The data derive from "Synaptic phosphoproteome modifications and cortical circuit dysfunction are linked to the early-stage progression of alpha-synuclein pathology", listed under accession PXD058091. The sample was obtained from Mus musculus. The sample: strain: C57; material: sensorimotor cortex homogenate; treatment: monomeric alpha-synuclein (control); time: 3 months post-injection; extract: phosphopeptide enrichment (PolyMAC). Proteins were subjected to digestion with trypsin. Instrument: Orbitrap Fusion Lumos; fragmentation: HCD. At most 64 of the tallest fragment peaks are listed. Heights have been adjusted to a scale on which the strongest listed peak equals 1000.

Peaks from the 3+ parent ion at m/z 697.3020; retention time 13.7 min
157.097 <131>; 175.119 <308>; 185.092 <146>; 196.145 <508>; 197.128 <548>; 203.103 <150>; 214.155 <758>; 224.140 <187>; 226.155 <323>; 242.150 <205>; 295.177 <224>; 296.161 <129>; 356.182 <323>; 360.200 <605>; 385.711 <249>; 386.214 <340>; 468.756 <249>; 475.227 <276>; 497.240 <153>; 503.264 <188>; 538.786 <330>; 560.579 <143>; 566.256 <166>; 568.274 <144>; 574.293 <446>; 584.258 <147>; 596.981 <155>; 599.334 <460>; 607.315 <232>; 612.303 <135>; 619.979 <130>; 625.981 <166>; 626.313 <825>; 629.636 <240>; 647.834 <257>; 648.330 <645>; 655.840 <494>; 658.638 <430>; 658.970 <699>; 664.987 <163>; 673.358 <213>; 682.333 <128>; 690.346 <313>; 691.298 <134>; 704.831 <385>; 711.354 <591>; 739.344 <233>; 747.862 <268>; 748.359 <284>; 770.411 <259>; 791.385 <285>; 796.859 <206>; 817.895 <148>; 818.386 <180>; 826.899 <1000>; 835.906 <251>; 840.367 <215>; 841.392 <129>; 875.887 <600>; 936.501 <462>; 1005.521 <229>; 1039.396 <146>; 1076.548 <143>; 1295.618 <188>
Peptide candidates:
  QIASDS[Phospho]PHAS[Phospho]PKHVDANR (prob. 98%)
Monoisotopic mass: 2088.8779 Da; Precursor mass error: +3.0 ppm; Share of listed intensity explained: 45%; Backbone bonds with an ion: 8 of 17; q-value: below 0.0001; Protein: Protein TANC2 (Tanc2, A2A690); Residues: 395-412; Stretches of unproven order: Q1-I2, A3-S6, P7-S10, P11-K12, A16-N17
Peak assignments:
157.097 <131> = none; 175.119 <308> = y_1; 185.092 <146> = none; 196.145 <508> = none; 197.128 <548> = none; 203.103 <150> = none; 214.155 <758> = a_2; 224.140 <187> = b_2-H2O; 226.155 <323> = int PK; 242.150 <205> = b_2; 295.177 <224> = b_3-H2O; 296.161 <129> = b_3-NH3; 356.182 <323> = y_6²⁺; 360.200 <605> = y_3; 385.711 <249> = none; 386.214 <340> = none; 468.756 <249> = y_8²⁺; 475.227 <276> = y_4; 497.240 <153> = b_5-H2O; 503.264 <188> = y_9-H3PO4²⁺; 538.786 <330> = y_10-H3PO4²⁺; 560.579 <143> = none; 566.256 <166> = none; 568.274 <144> = none; 574.293 <446> = y_5; 584.258 <147> = none; 596.981 <155> = none; 599.334 <460> = none; 607.315 <232> = y_11-H3PO4²⁺; 612.303 <135> = none; 619.979 <130> = none; 625.981 <166> = none; 626.313 <825> = none; 629.636 <240> = none; 647.834 <257> = none; 648.330 <645> = none; 655.840 <494> = y_12-H3PO4²⁺; 658.638 <430> = none; 658.970 <699> = none; 664.987 <163> = none; 673.358 <213> = none; 682.333 <128> = none; 690.346 <313> = none; 691.298 <134> = prec-H2O³⁺; 704.831 <385> = y_12²⁺; 711.354 <591> = y_6; 739.344 <233> = y_13-H3PO4²⁺; 747.862 <268> = none; 748.359 <284> = none; 770.411 <259> = none; 791.385 <285> = none; 796.859 <206> = y_14-H3PO4²⁺; 817.895 <148> = none; 818.386 <180> = b_8-H3PO4; 826.899 <1000> = none; 835.906 <251> = none; 840.367 <215> = y_15-H3PO4²⁺; 841.392 <129> = none; 875.887 <600> = y_16-H3PO4²⁺; 936.501 <462> = y_8; 1005.521 <229> = y_9-H3PO4; 1039.396 <146> = none; 1076.548 <143> = none; 1295.618 <188> = none